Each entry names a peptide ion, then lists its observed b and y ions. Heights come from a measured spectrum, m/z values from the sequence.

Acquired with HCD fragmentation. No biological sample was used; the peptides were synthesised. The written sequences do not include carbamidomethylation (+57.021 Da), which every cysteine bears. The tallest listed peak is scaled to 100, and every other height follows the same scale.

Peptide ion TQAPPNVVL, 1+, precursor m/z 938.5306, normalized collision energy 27
301.151 2 b3
398.203 1 b4
541.334 3 y5
609.299 2 b6
638.387 100 y6
708.367 18 b7
709.424 11 y7
807.436 10 b8

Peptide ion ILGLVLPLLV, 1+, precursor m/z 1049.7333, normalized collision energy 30
227.175 18 b2
231.170 19 y2
284.197 38 b3
344.254 3 y3
397.281 52 b4
441.307 78 y4
496.349 100 b5
554.391 24 y5
609.433 24 b6
706.486 21 b7
819.570 16 b8
932.654 3 b9

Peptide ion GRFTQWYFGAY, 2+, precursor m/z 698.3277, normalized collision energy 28
182.081 100 y1
214.130 2 b2
253.118 39 y2
310.140 20 y3
361.198 2 b3
388.696 4 b6++
457.208 25 y4
462.246 6 b4
470.227 10 b7++
543.761 7 b8++
572.272 24 b9++
590.305 28 b5
607.791 11 b10++
620.271 7 y5
776.384 41 b6
806.351 4 y6
939.447 85 b7
1086.516 68 b8
1143.537 48 b9
1214.574 44 b10

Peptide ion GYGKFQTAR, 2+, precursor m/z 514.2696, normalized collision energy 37
175.119 14 y1
221.092 11 b2
246.156 5 y2
278.114 2 b3
347.204 13 y3
375.716 10 y6++
404.227 13 y7++
475.262 30 y4
485.759 5 y8++
553.277 3 b5
622.331 100 y5
750.426 11 y6
807.447 54 y7

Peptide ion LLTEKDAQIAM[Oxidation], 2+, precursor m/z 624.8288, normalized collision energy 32
166.053 100 y1
227.175 18 b2
237.090 72 y2
328.223 5 b3
350.174 7 y3
450.245 5 b8++
457.266 5 b4
478.233 2 y4
585.361 3 b5
700.388 6 b6
771.425 11 b7
792.392 5 y7
899.483 37 b8
921.435 4 y8
1012.567 12 b9
1022.482 26 y9
1083.604 8 b10

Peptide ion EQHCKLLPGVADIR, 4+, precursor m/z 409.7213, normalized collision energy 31
175.119 16 y1
237.637 5 y4++
258.108 2 b2
288.203 100 y2
395.167 3 b3
398.692 1 b6++
403.230 36 y3
455.234 3 b7++
474.267 45 y4
532.271 11 b9++
573.336 3 y5
581.805 2 b10++
630.357 3 y6
909.461 3 b7

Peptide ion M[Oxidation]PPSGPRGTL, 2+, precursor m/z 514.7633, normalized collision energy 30
132.102 2 y1
245.095 7 b2
342.148 2 b3
392.719 47 y8++
441.246 36 y9++
449.216 3 b9++
543.325 6 y5
600.346 16 y6
687.378 29 y7
784.431 100 y8
881.484 18 y9

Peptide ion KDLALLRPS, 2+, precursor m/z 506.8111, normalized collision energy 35
203.103 24 y2
244.129 35 b2
357.213 20 b3
359.204 16 y3
385.250 1 y7++
405.763 7 b7++
428.250 9 b4
472.288 38 y4
541.334 6 b5
585.372 56 y5
654.419 3 b6
656.409 81 y6
769.493 83 y7
810.520 5 b7
884.520 100 y8

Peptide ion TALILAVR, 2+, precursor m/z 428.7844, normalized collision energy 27
173.092 52 b2
175.119 7 y1
274.187 4 y2
286.176 35 b3
342.742 3 y6++
345.224 21 y3
399.260 6 b4
458.309 100 y4
571.393 80 y5
684.477 85 y6
755.514 7 y7

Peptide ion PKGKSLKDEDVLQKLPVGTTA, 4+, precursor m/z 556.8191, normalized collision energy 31
191.103 34 y2
226.155 24 b2
283.176 4 b3
370.245 8 b7++
399.887 2 b11+++
411.271 6 b4
437.582 2 b12+++
480.268 6 b13+++
492.280 4 b9++
498.303 10 b5
522.966 6 b14+++
538.630 4 y15+++
545.293 12 y6
549.793 34 b10++
560.661 38 b15+++
593.012 12 b16+++
599.327 100 b11++
626.035 18 b17+++
645.042 22 b18+++
655.869 66 b12++
658.377 8 y7
678.725 28 b19+++
719.899 62 b13++
783.946 16 b14++
840.488 16 b15++
854.509 6 b8
914.531 6 y9
938.549 4 b17++
1197.647 6 b11
1310.731 4 b12

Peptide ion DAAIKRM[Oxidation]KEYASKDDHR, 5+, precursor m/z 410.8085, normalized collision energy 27
156.593 16 y2++
175.119 26 y1
187.071 42 b2
214.106 30 y3++
253.124 1 y6+++
258.108 5 b3
271.620 17 y4++
312.178 100 y2
331.158 6 y8+++
335.667 10 y5++
379.183 26 y6++
414.702 21 y7++
427.205 14 y3
496.233 21 y8++
503.601 5 b13+++
517.916 6 y12+++
530.284 3 b9++
541.943 13 b14+++
542.232 32 y4
560.614 35 y13+++
560.755 5 y9++
598.309 14 y14+++
621.988 5 y15+++
670.327 3 y5
757.359 5 y6